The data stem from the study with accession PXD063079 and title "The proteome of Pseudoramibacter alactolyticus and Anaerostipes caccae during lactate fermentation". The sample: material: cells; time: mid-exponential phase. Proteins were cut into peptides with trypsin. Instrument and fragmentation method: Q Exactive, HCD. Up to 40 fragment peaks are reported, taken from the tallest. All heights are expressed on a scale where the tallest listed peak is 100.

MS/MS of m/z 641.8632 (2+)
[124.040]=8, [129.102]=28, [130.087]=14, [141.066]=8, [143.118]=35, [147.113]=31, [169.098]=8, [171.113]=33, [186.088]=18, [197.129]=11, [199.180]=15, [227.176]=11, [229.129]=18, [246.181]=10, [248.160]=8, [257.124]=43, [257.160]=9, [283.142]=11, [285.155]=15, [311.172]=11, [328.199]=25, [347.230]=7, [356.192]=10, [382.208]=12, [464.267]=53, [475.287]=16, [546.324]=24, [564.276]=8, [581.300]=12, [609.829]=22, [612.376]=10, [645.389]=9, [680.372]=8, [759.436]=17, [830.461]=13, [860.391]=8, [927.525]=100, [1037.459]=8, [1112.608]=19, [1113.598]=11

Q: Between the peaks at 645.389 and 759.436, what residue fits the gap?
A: The two peaks differ by 114.047; this matches asparagine (N), residue mass 114.043.

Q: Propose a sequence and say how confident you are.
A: VAGGAPANVAGAVTK
Posterior probability: 0.99
Not ruled out: none

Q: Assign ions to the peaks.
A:
- 927.525: y10
- 464.267: y10^2
- 257.124: AGGA internal
- 143.118: a2
- 171.113: b2
- 147.113: y1
- 129.102: y1-H2O
- 328.199: a5
- 546.324: y6
- 1112.608: y13
- 186.088: AN internal
- 759.436: y8
- 475.287: y5
- 285.155: b4
- 130.087: y1-NH3
- 382.208: PANV internal
- 283.142: PAN internal
- 356.192: b5
- 645.389: y7
- 257.160: a4
- 169.098: AP internal
- 248.160: y2
- 347.230: y3